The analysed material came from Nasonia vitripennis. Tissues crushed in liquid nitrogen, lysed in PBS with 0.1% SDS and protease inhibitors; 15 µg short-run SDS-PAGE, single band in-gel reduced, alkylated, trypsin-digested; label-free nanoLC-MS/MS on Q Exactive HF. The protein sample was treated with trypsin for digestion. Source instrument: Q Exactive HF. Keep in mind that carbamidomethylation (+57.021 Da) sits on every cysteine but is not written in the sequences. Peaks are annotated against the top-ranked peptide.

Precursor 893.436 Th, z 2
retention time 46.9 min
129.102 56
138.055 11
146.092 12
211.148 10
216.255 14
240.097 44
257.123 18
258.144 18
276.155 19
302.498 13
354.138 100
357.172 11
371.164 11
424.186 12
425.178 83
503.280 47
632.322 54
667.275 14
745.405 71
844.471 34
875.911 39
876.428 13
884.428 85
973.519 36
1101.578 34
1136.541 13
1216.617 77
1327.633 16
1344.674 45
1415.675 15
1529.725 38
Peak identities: b3-17 = 354.138; parent-18^2+ = 884.428; b4-17 = 425.178; y10 = 1216.617; y6 = 745.405; y1-18 = 129.102; y5 = 632.322; y4 = 503.280; y11 = 1344.674; b2-17 = 240.097; y13 = 1529.725; y8 = 973.519; y9 = 1101.578; y7 = 844.471; y2 = 276.155; b2 = 257.123; y2-18 = 258.144; y11-17 = 1327.633; y12 = 1415.675; b6-18 = 667.275; b10-18 = 1136.541; b4-18 = 424.186; b3 = 371.164
First choice: QQNAQDQEVIENIEK
Probability: 99%
Elemental formula: C73H120N22O30 | Monoisotopic mass: 1784.8541 Da | Taxon: Nasonia vitripennis | Order taken from the database: N12-I13, E14-K15